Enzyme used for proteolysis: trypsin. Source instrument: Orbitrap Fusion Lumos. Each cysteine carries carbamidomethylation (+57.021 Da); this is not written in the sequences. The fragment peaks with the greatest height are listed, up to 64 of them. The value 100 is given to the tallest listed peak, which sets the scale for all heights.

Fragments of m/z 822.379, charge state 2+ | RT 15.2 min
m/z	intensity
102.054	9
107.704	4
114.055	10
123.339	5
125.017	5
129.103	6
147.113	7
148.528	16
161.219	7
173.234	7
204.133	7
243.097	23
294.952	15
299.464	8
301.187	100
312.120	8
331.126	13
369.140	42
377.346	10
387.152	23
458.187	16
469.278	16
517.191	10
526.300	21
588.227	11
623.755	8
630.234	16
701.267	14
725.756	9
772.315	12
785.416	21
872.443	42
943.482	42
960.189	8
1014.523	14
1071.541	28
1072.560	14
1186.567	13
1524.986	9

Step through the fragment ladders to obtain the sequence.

The uncharged mass of the precursor at m/z 822.379 (2+) is 1642.743 Da.

y ions: C-terminus first, starting mass water plus a proton (19.018):
y1 147.113: +128.095 = K
y2 204.133: +57.020 = G
y3 301.187: +97.054 = P
y5 469.278: +168.091 = a gap that may be A + P (this step gives no order)
y6 526.300: +57.022 = G
y? 785.416: +259.116 = a gap that may be C(+57.02) + V, or K + M, or M + Q (this step gives no order)
y? 872.443: +87.027 = S
y? 943.482: +71.039 = A
y? 1014.523: +71.041 = A
y? 1071.541: +57.018 = G
y? 1186.567: +115.026 = D
The last y ion falls 457.18 short of MH+, which corresponds to a stretch that the mass alone does not identify

Start at 1.007 (a proton) and follow the b series from the N-terminus:
b1 114.055: +113.048 = A with the terminal +42.01
b2 243.097: +129.042 = E
b4 387.152: +144.055 = a gap that may be G + S (this step gives no order)
b5 458.187: +71.035 = A
b7 630.234: +172.047 = a gap that may be D + G (this step gives no order)
b8 701.267: +71.033 = A
b9 772.315: +71.048 = A

Putting the steps together: (+42.01)-AE<gap 144.055>ADGAAS<gap 259.116>G<gap 168.091>PGK. This is not a full sequence.

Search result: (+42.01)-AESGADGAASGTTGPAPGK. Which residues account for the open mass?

SG weighs 144.053, for the gap of 144.055.
GTT weighs 259.117, for the gap of 259.116.
PA weighs 168.090, for the gap of 168.091.
Calculated mass 1642.743 Da; observed 1642.743 Da.

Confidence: confident
Annotation: immonium E = 102.054; b1 = 114.055; y1-H2O = 129.103; y1 = 147.113; y2 = 204.133; b2 = 243.097; y3 = 301.187; b3-H2O = 312.120; int(SGAD) = 331.126; b4-H2O = 369.140; b4 = 387.152; b5 = 458.187; y5 = 469.278; y6 = 526.300; b7 = 630.234; b8 = 701.267; b9 = 772.315; y9 = 785.416; y10 = 872.443; y11 = 943.482; y12 = 1014.523; y13 = 1071.541; y14 = 1186.567